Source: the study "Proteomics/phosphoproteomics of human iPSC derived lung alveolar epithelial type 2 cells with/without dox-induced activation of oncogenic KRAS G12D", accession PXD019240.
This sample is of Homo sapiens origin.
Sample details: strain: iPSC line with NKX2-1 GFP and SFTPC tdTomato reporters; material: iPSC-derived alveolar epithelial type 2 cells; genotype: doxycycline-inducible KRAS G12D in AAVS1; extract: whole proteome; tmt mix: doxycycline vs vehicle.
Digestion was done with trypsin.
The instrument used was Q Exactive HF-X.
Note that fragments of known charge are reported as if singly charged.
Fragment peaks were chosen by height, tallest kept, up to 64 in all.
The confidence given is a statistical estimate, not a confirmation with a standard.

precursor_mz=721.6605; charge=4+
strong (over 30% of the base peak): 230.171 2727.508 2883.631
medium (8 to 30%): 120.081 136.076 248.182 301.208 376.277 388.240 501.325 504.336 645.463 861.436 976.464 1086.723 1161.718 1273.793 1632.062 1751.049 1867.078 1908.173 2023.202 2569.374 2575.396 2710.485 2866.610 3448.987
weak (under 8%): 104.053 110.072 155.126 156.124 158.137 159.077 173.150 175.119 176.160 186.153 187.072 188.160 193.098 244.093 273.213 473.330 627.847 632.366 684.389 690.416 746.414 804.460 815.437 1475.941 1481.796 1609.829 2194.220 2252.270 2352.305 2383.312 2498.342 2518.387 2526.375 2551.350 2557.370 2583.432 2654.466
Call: (tmt)-ASLMNDDFEK(tmt)IK(tmt)NWQK(tmt) [0.99]
Mods: a TMT 6/10/11-plex tag on the N-terminus, a TMT 6/10/11-plex tag on K10, a TMT 6/10/11-plex tag on K12 and a TMT 6/10/11-plex tag on K16; Elemental formula: C119[13C]16H215N27[15N]4O35S; Mass error: -0.2 ppm; Share of listed intensity explained: 51%; Bond coverage: 14 of 15; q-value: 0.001; Protein: Protein kinase C and casein kinase substrate in neurons protein 2 (PACSIN2, Q9UNF0); Neutral mass: 2882.613 Da
Fragment ions: 104.053 -> imm(M); 120.081 -> imm(F); 230.171 -> tag ion; 273.213 -> a_1; 301.208 -> b_1; 376.277 -> y_1; 388.240 -> b_2; 473.330 -> a_3; 501.325 -> b_3; 504.336 -> y_2; 632.366 -> b_4; 690.416 -> y_3; 746.414 -> b_5; 804.460 -> y_4; 861.436 -> b_6; 976.464 -> b_7; 1161.718 -> y_5; 1609.829 -> b_10; 1632.062 -> y_7; 1908.173 -> y_9; 2023.202 -> y_10; 2194.220 -> b_13; 2252.270 -> y_12; 2383.312 -> y_13; 2583.432 -> y_15; 2883.631 -> precursor